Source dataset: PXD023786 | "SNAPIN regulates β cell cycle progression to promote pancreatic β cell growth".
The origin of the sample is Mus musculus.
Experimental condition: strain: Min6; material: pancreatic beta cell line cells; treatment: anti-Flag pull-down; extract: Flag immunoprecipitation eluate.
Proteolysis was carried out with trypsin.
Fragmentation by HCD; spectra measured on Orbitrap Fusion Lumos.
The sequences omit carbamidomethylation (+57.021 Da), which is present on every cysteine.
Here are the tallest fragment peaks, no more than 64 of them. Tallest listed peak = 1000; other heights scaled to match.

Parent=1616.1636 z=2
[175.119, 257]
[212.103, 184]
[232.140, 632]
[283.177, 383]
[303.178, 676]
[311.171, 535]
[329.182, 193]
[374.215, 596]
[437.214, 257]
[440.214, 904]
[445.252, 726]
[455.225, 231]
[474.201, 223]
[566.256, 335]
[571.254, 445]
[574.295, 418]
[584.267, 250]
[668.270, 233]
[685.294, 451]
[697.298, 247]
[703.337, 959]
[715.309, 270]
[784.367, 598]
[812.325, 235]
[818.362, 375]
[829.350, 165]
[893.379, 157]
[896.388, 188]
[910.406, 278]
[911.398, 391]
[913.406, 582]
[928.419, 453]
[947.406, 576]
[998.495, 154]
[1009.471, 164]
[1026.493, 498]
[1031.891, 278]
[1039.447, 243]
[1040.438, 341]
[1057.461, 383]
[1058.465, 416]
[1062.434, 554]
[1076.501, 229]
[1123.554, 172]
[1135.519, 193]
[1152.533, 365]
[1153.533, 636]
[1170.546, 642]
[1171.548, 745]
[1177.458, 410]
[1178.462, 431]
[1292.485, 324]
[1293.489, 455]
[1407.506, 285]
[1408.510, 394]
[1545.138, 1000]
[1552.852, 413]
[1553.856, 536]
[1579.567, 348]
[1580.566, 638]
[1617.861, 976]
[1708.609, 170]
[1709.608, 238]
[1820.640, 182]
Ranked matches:
  GSPGGVEMNVELPQQEGDDDDDEDEEAAAGR, 0.99
Mods: none | Monoisotopic mass: 3230.3066 Da | Mass error: +1.9 ppm | Intensity explained: 69% | Backbone bonds with an ion: 22 of 30 | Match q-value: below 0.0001 | From protein: BLOC-1-related complex subunit 6 (Borcs6, Q9D6W8) | Organism: Mus musculus | Residues whose order the peaks leave open: G1-V6, P13-Q15, G17-D18
Fragment ions: 175.119 y1 | 232.140 y2 | 303.178 y3 | 374.215 y4 | 445.252 y5 | 574.295 y6 | 703.337 y7 | 818.362 y8 | 947.406 y9 | 1062.434 y10 | 1177.458 y11 | 1292.485 y12 | 1407.506 y13 | 1579.567 y15 | 1708.609 y16 | 455.225 b6 | 584.267 b7 | 715.309 b8 | 829.350 b9 | 928.419 b10 | 1057.461 b11 | 1170.546 b12 | 437.214 b6-H2O | 566.256 b7-H2O | 697.298 b8-H2O | 812.325 b9-NH3 | 910.406 b10-H2O | 911.398 b10-NH3 | 1039.447 b11-H2O | 1040.438 b11-NH3 | 1152.533 b12-H2O | 212.103 internal-PGG | 311.171 internal-PGGV | 440.214 internal-PGGVE | 474.201 internal-VEMN | 571.254 internal-PGGVEM | 1058.465 b11 13C | 1171.548 b12 13C | 1178.462 y11 13C | 1293.489 y12 13C | 1408.510 y13 13C | 1580.566 y15 13C | 1709.608 y16 13C